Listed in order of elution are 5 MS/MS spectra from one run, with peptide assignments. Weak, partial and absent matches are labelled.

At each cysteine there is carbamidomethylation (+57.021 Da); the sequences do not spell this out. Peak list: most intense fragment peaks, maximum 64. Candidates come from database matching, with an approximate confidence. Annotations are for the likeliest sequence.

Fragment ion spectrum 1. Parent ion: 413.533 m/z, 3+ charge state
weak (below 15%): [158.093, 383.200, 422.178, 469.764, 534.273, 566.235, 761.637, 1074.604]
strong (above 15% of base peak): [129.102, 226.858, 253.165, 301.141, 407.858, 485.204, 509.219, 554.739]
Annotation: 422.178 = y_3; 509.219 = y_4; 566.235 = y_5; 485.204 = y_8++; 158.093 = y_1-NH3; 554.739 = y_9-NH3++; 253.165 = b_2-NH3; 407.858 = p-NH3+++
Sequence: IRSCRGSCSR, probable, 90%
Monoisotopic mass: 1237.5768 Da | Intensity explained: 39%

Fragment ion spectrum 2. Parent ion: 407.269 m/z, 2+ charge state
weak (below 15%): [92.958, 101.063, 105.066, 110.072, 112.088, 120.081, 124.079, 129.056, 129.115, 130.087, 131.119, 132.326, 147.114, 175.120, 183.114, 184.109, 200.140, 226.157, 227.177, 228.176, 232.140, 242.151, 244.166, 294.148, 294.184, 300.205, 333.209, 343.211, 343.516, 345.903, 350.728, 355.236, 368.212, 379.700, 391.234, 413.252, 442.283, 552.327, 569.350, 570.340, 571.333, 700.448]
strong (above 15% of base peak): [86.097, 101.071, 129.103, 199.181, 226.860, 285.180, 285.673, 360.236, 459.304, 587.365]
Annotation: 175.120 = y_1; 232.140 = y_2; 360.236 = y_3; 459.304 = y_4; 587.365 = y_5; 294.184 = y_5++; 700.448 = y_6; 350.728 = y_6++; 227.177 = b_2; 355.236 = b_3; 343.211 = y_3-NH3; 442.283 = y_4-NH3; 570.340 = y_5-NH3; 285.673 = y_5-NH3++; 199.181 = a_2; 242.151 = LQ internal; 413.252 = QVKG internal; 86.097 = Imm-L/I; 101.071 = Imm-Q; 112.088 = Imm-R-NH3; 129.115 = Imm-R
Sequence: LLQVKGR, probable, 95%
Monoisotopic mass: 812.5232 Da | Intensity explained: 70%

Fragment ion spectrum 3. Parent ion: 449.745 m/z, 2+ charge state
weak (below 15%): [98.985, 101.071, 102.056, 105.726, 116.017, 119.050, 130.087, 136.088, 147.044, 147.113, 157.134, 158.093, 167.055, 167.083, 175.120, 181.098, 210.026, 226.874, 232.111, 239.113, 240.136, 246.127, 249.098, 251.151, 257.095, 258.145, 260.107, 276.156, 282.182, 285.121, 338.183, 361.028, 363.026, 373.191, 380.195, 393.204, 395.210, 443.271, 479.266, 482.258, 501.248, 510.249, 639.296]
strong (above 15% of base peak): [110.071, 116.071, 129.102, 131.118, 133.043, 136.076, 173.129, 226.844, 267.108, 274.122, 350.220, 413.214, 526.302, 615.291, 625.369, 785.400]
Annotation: 147.113 = y_1; 276.156 = y_2; 413.214 = y_3; 526.302 = y_4; 625.369 = y_5; 785.400 = y_6; 393.204 = y_6++; 274.122 = b_2; 373.191 = b_3; 129.102 = y_1-H2O; 130.087 = y_1-NH3; 258.145 = y_2-H2O; 395.210 = y_3-H2O; 246.127 = a_2; 350.220 = VLH internal; 380.195 = LHE internal; 479.266 = VLHE internal; 510.249 = CVLH internal; 102.056 = Imm-E; 110.071 = Imm-H; 133.043 = Imm-C(cam)
Sequence: LCVLHEK, secure, 98%
Monoisotopic mass: 897.4742 Da | Intensity explained: 39%

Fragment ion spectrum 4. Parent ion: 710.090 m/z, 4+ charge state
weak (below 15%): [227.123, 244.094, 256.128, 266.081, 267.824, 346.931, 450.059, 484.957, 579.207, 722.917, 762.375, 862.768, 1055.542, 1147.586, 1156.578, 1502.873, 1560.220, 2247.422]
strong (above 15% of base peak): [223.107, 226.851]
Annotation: none
Sequence: unidentified

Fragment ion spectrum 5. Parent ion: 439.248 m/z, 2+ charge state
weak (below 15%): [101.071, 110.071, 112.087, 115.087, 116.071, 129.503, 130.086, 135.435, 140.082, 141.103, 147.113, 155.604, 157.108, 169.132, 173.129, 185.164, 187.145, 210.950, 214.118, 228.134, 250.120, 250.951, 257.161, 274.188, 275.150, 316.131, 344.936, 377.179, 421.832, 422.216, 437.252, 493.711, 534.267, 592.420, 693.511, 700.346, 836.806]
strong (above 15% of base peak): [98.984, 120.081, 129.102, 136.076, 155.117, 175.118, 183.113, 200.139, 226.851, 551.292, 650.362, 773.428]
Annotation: 175.118 = y_1; 274.188 = y_2; 437.252 = y_3; 551.292 = y_4; 650.362 = y_5; 228.134 = b_2; 157.108 = y_1-H2O; 257.161 = y_2-NH3; 534.267 = y_4-NH3; 200.139 = a_2; 214.118 = VN internal; 377.179 = VNY internal; 112.087 = Imm-R-NH3; 136.076 = Imm-Y
Sequence: NLVNYVR, probable, 85% / something unlisted, outside chance, 15%
Monoisotopic mass: 876.4818 Da | Intensity explained: 45%

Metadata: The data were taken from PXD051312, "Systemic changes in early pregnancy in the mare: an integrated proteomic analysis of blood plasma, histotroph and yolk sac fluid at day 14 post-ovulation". Source organism: Equus caballus. Experimental condition: health: non-pregnant; time: day 14 post-ovulation. The proteins had been digested by trypsin. Fragmented by HCD.